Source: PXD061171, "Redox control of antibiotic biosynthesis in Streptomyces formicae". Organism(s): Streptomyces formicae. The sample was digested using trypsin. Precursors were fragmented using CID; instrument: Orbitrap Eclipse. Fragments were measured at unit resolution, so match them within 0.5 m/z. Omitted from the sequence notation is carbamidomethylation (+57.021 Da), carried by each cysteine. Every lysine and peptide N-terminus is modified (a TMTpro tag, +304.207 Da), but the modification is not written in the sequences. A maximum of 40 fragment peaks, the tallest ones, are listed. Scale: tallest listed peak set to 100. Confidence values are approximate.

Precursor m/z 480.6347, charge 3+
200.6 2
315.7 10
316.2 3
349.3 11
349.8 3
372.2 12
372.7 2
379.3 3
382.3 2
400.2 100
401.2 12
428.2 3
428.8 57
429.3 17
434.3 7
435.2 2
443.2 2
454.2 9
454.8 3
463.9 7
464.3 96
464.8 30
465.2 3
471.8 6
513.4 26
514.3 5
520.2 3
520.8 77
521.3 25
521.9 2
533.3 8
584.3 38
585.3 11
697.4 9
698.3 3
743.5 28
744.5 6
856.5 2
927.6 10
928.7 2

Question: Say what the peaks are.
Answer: 400.2 (y3 +PQR), 200.6 (y3^2+), 513.4 (y4 +I), 584.3 (y5 +A), 697.4 (y6 +L), 349.3 (y6^2+), 454.2 (y8^2+ +PL), 434.3 (b1 +E), 533.3 (b2 +V), 315.7 (b3^2+ +P), 743.5 (b4 +L), 372.2 (b4^2+), 856.5 (b5 +L), 428.8 (b5^2+), 927.6 (b6 +A), 464.3 (b6^2+), 520.8 (b7^2+ +I), 382.3 (y3-H2O), 401.2 (y3 iso1), 435.2 (b1 iso1), 514.3 (y4 iso1), 585.3 (y5 iso1), 698.3 (y6 iso1), 744.5 (b4 iso1), 928.7 (b6 iso1)

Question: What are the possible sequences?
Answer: EVPLLAIPQR - 99%

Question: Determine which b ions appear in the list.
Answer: b1, b2, b3, b4, b5, b6 and b7.

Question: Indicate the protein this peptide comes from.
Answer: Oligopeptide transport ATP-binding protein OppF (KY5_5215, A0A291QFJ7), residues 350 to 359.